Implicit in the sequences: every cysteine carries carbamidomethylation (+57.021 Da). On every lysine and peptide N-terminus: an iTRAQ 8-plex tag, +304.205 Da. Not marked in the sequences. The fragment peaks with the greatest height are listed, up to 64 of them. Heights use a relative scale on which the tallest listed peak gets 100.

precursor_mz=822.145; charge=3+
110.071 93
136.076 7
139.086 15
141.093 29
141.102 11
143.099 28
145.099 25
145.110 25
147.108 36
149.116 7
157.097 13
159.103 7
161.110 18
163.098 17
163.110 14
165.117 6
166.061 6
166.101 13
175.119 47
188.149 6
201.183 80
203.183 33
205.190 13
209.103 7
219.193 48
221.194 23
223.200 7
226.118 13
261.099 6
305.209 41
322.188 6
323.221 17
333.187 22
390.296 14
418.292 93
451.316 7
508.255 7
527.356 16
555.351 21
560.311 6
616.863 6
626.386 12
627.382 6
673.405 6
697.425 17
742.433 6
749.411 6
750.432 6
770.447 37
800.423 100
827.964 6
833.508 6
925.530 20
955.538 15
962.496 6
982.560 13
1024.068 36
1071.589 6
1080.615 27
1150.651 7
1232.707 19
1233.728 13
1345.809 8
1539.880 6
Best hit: IHAALDGHLKPQLESAR
Confidence: 0.99
Modifications: only the fixed ones; Monoisotopic mass: 2463.4171 Da; Intensity explained: 52%; Bonds covered: 12 of 16; Measured neutral mass: 2463.413 Da
Annotation: 110.071 imm(H), 175.119 y1+, 209.103 int. HA, 226.118 int. PQ, 305.209 tag ion, 333.187 y3+, 390.296 a1+, 418.292 b1+, 527.356 a2+, 555.351 b2+, 560.311 b8++, 616.863 b9++, 626.386 b3+, 673.405 y9++, 697.425 b4+, 770.447 y11++, 800.423 y7+, 827.964 y12++, 925.530 b6+, 955.538 y15++, 982.560 b7+, 1024.068 y16++, 1232.707 b9+, 1345.809 y9+, 1539.880 y11+

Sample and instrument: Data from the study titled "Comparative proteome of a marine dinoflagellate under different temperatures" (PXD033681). Sample: Prorocentrum donghaiense. Sample conditions: material: cells; medium: K medium in filtered seawater (30 psu); itraq mix: 19, 22, 25 and 28 °C, two biological replicates each. Proteins were cut into peptides with trypsin. Mass spectrometer: Q Exactive. Fragmentation method: HCD.